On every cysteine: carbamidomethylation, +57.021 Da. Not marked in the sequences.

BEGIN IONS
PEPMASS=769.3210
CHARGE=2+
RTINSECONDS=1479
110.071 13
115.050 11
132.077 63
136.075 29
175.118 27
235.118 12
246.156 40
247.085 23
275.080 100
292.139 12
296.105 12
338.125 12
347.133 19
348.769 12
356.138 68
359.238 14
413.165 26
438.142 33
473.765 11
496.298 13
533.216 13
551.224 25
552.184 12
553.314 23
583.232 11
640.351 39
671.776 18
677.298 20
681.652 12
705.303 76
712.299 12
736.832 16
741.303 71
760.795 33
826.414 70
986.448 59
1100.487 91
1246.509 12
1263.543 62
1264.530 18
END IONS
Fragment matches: 110.071 = imm. H | 136.075 = imm. Y | 175.118 = y1 | 246.156 = y2 | 247.085 = a2 | 275.080 = b2 | 359.238 = y3 | 438.142 = b3 | 496.298 = y4 | 552.184 = b4 | 553.314 = y5 | 640.351 = y6 | 712.299 = y12^2 | 760.795 = prec-NH3^2 | 826.414 = y8 | 986.448 = y9 | 1100.487 = y10 | 1246.509 = y11-NH3 | 1263.543 = y11
Proposed peptide: NCYNCGESGHLAR (confident, 99%)
PTMs: only the fixed ones; Chemical formula: C60H92N22O22S2; Mass error: +5.0 ppm; Share of listed intensity explained: 57%; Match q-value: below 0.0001; Measured neutral mass: 1536.627 Da; Residues whose order the peaks leave open: G6-E7

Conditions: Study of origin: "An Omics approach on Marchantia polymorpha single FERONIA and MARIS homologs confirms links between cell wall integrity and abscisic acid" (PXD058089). The sample is from Marchantia polymorpha. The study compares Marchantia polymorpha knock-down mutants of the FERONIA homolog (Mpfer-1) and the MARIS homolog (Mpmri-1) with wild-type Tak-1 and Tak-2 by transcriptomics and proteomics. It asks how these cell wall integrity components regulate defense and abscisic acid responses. Recorded for this sample: run type: fraction series; material: thallus with rhizoids; pooled conditions: Tak-1, Tak-2, Mpfer-1, Mpmri-1; extract: strong cation exchange fractionation; fraction: SCX fraction 8. Protein cleavage by trypsin. The fragmentation method was HCD, and the measurements were made on Q Exactive Plus.